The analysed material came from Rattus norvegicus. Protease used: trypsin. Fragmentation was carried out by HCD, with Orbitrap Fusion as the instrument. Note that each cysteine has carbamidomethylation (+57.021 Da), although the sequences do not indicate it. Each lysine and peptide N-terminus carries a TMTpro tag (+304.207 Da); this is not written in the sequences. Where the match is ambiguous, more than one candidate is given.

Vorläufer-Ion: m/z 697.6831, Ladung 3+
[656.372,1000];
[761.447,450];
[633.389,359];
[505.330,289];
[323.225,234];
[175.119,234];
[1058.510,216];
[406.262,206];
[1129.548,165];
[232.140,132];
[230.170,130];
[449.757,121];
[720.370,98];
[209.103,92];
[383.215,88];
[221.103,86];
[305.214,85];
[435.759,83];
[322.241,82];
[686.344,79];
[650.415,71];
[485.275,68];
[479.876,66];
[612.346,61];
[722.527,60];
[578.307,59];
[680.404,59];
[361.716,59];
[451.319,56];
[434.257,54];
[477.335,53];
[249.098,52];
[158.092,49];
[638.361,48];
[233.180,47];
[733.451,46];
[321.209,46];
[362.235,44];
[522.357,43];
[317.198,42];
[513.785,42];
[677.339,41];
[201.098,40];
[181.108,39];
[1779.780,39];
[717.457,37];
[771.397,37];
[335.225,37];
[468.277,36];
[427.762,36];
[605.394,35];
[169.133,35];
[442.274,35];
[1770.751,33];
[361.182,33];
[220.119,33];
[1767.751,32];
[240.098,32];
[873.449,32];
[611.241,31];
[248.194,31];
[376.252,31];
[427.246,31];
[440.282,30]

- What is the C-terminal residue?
  Arginine [R].

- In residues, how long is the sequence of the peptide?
  Length: 16 residues.

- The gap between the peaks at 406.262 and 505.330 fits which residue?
  That is a gap of 99.068, so it matches valine (V) (residue mass 99.068).

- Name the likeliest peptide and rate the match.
  TVQQHAGETDPVTTM(ox)R, 0.99

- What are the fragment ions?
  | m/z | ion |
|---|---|
| 175.119 | y1 |
| 720.370 | y6 |
| 406.262 | b1 |
| 505.330 | b2 |
| 633.389 | b3 |
| 761.447 | b4 |
| 449.757 | b5 2+ |
| 485.275 | b6 2+ |
| 513.785 | b7 2+ |
| 578.307 | b8 2+ |
| 686.344 | b10 2+ |
| 158.092 | y1-NH3 |
| 656.372 | y6-CH4SO |
| 771.397 | y7-CH4SO |
| 1058.510 | y10-CH4SO |
| 1129.548 | y11-CH4SO |
| 677.339 | b10-H2O 2+ |
| 477.335 | a2 |
| 605.394 | a3 |
| 733.451 | a4 |
| 305.214 | tag ion |

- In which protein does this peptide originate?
  Hydroxyacylglutathione hydrolase, mitochondrial (Hagh, O35952), residues 280 to 295.